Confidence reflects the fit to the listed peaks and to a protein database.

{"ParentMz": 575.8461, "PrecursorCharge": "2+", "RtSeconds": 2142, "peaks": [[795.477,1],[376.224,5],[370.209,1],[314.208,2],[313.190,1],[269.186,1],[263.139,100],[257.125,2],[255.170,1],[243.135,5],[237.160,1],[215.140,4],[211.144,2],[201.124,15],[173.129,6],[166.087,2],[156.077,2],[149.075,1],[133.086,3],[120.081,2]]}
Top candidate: LEIAQLLLTH
Est. probability: 0.90
Other possibilities: n/a
Precursor error: +1.6 ppm; Intensity explained: 10%; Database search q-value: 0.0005; Neutral mass: 1149.678 Da; Peptide ends: one end was not made by the enzyme; Residues the ladder does not order: L1-E2, A4-L7
Explained peaks:
mz,ion
156.077,y1
215.140,a2
243.135,b2
257.125,y2
370.209,y3
795.477,y7

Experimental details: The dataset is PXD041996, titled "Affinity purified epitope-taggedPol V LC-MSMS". Taxon: Arabidopsis thaliana. RNA polymerase V was affinity purified from an Arabidopsis thaliana T87 cell line stably expressing FLAG-tagged NRPE1 and analysed by LC-MS/MS to confirm its subunit composition, supporting a cryo-EM structure of the Pol V elongation complex bound to KTF1. A single run was acquired. The sample: strain: T87 cell line; material: cultured cells; genotype: stably expressing 3xFLAG-10xHis-NRPE1 and GFP; extract: anti-FLAG affinity purified Pol V complex; medium: JPL3 medium. The peptides come from proteins digested with trypsin. Recorded with HCD fragmentation (instrument: Q Exactive).